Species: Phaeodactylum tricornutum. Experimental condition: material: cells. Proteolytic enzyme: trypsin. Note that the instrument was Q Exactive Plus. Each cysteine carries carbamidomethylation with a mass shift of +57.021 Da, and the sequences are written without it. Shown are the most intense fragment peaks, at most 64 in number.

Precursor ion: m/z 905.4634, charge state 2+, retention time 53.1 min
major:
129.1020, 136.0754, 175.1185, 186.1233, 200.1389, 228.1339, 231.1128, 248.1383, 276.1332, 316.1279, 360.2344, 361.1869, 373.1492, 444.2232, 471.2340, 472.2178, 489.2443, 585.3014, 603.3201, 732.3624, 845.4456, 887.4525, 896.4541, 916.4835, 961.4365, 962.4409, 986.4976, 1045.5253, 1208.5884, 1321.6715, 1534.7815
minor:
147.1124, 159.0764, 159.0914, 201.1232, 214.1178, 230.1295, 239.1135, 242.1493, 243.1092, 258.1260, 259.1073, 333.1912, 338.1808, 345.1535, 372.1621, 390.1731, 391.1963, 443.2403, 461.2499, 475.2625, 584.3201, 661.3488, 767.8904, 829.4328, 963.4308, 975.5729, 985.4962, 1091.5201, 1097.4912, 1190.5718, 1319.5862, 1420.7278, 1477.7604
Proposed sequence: QFGGVIYEALEQDGKR [confident, 99%]
Monoisotopic mass: 1808.9057 Da; Error: +3.6 ppm; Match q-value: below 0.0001; Source protein: ATP synthase subunit b (PHATR_43841, B5Y4I1); Location: 177-192; Taxon: Phaeodactylum tricornutum; Precursor neutral mass: 1808.912 Da; Residues whose order the peaks leave open: Q1-F2, G14-K15
Fragment matches:
m/z 136.0754: imm. Y
m/z 175.1185: y1
m/z 186.1233: int GK
m/z 214.1178: int GGV
m/z 248.1383: a2
m/z 258.1260: b2-18
m/z 259.1073: b2-17
m/z 276.1332: b2
m/z 316.1279: b3-17
m/z 360.2344: y3
m/z 361.1869: int FGGV
m/z 372.1621: b4-18
m/z 373.1492: b4-17
m/z 390.1731: b4
m/z 461.2499: a5
m/z 471.2340: b5-18
m/z 472.2178: b5-17
m/z 475.2625: y4
m/z 489.2443: b5
m/z 584.3201: b6-18
m/z 585.3014: b6-17
m/z 603.3201: y5
m/z 732.3624: y6
m/z 767.8904: y14^2+
m/z 845.4456: y7
m/z 896.4541: precursor-18^2+
m/z 916.4835: y8
m/z 1045.5253: y9
m/z 1190.5718: b11-17
m/z 1208.5884: y10
m/z 1321.6715: y11
m/z 1420.7278: y12
m/z 1477.7604: y13
m/z 1534.7815: y14